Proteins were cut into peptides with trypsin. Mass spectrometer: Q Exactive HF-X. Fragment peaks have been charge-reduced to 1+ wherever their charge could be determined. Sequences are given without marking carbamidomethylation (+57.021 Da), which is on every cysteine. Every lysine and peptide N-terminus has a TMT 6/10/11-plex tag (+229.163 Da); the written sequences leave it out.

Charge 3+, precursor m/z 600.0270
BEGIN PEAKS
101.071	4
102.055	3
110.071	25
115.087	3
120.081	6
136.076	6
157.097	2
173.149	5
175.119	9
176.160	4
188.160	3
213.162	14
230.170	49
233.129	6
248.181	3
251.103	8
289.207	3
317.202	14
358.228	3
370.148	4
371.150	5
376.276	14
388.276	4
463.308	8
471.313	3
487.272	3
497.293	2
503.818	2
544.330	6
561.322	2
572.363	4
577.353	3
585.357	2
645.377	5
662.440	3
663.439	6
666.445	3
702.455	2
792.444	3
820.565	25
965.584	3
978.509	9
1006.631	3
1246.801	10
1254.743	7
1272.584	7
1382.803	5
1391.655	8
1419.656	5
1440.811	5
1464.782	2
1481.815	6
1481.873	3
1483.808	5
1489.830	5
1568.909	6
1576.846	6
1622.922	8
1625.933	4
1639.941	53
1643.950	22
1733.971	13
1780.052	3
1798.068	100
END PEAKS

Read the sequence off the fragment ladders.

Neutral mass 1797.059 Da (precursor m/z 600.0270, 3+).

The y ladder begins at 19.018 (water plus a proton) and is read from the C-terminus:
y1 376.276: +357.258 = K(+229.16)
y2 463.308: +87.032 = S
y3 820.565: +357.257 = K(+229.16)
y? 1006.631: +186.066 = tentatively W, or A + D, or E + G, order unknown
y? 1254.743: +248.112 = tentatively F + T, order unknown
y? 1382.803: +128.060 = Q
y? 1481.873: +99.070 = V
From the last y ion to the intact peptide (MH+): 316.19 = S with the terminal +229.16

b series, read from the N-terminus, starting from a proton (1.007):
b1 317.202: +316.195 = S with the terminal +229.16
b3 544.330: +227.128 = tentatively A + R, or L/I + N, or Q + V, order unknown
b4 645.377: +101.047 = T
b5 792.444: +147.067 = F
b? 978.509: +186.065 = tentatively W, or A + D, or E + G, order unknown
Last b ion to whole peptide (MH+, less water): 801.55 = unidentified residues

The steps fix SVQTF<gap 186.065>KSK, where a mass stands for residues that they leave open.

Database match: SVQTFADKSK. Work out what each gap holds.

- AD: calculated 186.064, observed 186.065
Whole peptide: calculated 1797.060 Da, measured 1797.059.

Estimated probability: 99%
Labelled peaks:
* 376.276 = y1
* 463.308 = y2
* 820.565 = y3
* 1006.631 = y5
* 503.818 = y5++
* 577.353 = y6++
* 1254.743 = y7
* 1382.803 = y8
* 1481.873 = y9
* 317.202 = b1
* 544.330 = b3
* 645.377 = b4
* 792.444 = b5
* 978.509 = b7
* 289.207 = a1
* 388.276 = a2
* 1798.068 = prec
* 101.071 = Q immonium
* 120.081 = F immonium
* 230.170 = cleaved tag